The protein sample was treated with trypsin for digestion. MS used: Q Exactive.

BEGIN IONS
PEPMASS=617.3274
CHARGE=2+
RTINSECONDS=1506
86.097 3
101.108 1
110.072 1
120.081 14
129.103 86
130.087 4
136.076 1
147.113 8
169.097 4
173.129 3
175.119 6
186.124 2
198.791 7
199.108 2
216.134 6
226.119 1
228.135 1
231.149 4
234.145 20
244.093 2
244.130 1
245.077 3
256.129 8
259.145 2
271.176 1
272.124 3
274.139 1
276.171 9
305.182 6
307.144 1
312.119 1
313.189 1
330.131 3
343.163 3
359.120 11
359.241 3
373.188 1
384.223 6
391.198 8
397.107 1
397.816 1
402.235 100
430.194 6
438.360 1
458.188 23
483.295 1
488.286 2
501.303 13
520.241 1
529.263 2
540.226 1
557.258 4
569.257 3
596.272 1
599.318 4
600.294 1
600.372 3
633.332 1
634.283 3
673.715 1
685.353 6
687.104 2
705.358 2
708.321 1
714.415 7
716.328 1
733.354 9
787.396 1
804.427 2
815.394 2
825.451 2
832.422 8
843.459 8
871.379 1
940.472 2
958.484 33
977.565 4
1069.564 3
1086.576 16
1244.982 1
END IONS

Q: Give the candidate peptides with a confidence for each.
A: FKDENVVPASK (high)

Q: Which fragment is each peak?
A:
  147.113 y1
  234.145 y2
  305.182 y3
  402.235 y4
  501.303 y5
  600.372 y6
  714.415 y7
  843.459 y8
  958.484 y9
  1086.576 y10
  276.171 b2
  391.198 b3
  520.241 b4
  634.283 b5
  733.354 b6
  832.422 b7
  129.103 y1-H2O
  130.087 y1-NH3
  216.134 y2-H2O
  384.223 y4-H2O
  483.295 y5-H2O
  825.451 y8-H2O
  940.472 y9-H2O
  259.145 b2-NH3
  373.188 b3-H2O
  716.328 b6-NH3
  815.394 b7-NH3
  705.358 a6
  804.427 a7
  169.097 int(PA)
  244.093 int(EN)
  244.130 int(KD)
  245.077 int(DE)
  256.129 int(PAS)
  313.189 int(NVV)
  343.163 int(ENV)
  359.120 int(DEN)
  458.188 int(DENV)
  101.108 imm. K
  120.081 imm. F

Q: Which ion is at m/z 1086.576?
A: The peak at m/z 1086.576 is the ion y10, which here means the last 10 residues (KDENVVPASK), charge 1+.

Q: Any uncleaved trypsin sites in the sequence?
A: Uncut after K2; total 1.